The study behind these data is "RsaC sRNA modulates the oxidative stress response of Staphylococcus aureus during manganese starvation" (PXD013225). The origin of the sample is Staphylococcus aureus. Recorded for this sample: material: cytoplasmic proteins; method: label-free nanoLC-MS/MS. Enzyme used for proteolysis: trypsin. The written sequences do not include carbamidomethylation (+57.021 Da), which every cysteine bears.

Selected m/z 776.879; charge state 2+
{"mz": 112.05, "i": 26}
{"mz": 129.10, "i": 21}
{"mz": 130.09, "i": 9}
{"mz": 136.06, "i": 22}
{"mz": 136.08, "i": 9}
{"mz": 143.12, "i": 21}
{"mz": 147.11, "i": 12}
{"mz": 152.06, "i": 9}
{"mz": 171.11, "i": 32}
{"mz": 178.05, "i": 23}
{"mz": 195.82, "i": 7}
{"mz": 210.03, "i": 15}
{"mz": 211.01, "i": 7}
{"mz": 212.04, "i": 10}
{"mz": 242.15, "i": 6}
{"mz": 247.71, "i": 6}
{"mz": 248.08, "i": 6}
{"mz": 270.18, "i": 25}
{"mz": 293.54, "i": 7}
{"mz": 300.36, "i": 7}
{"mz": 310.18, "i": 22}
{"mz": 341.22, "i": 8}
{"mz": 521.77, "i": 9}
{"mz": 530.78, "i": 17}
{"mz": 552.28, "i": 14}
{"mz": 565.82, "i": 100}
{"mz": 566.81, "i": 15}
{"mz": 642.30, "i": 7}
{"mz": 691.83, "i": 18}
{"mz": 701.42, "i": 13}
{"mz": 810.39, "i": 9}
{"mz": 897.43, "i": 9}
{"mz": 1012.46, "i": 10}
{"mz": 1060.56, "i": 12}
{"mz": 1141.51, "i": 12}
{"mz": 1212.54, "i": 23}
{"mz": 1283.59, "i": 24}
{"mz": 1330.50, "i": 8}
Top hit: AVVAAEDSGKAEDYK
Conf.: 0.99
PTMs: none; Molecular formula: C66H105N17O26; Monoisotopic mass: 1551.7417 Da; Bonds covered: 9 of 14; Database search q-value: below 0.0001; Protein: Uncharacterized protein SAV0968 (SAV0968, Q99VC2); Protein positions: 63-77; Species: Staphylococcus aureus; Neutral mass: 1551.743 Da
Annotation: 171.11: b2, 270.18: b3, 1283.59: y12, 1212.54: y11, 310.18: y2, 143.12: a2, 129.10: y1-H2O, 691.83: y13²⁺, 147.11: y1, 1141.51: y10, 1012.46: y9, 130.09: y1-NH3, 897.43: y8, 136.08: imm. Y, 810.39: y7, 341.22: b4, 642.30: y12²⁺, 242.15: internal-VAA